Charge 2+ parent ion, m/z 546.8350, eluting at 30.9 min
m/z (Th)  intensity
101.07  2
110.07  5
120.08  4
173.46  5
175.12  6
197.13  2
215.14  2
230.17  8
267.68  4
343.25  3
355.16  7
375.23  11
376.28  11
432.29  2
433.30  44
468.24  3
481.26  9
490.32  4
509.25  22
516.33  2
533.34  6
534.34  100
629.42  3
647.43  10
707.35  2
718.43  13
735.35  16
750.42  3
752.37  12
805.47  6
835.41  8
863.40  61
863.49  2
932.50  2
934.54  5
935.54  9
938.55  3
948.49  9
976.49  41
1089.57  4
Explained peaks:
y1 175.12
y3 375.23
y6 750.42
b1 343.25
b2 490.32
b4 718.43
b5 805.47
immonium F 120.08
tag ion 230.17
Best match: (tmt)-LFLDSLR
Probability: 75%
Lower-ranked matches: (tmt)-IFIDSIR, 15%
These differ only by I and L, which have the same mass.
Observed mass: 1091.655 Da

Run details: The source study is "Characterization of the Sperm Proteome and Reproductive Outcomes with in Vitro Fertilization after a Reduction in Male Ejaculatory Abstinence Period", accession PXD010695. The sample material stems from Homo sapiens. Recorded for this sample: material: sperm from semen; clinical group: normal. Proteolytic enzyme: trypsin. Instrument = Orbitrap Fusion; fragmentation = HCD.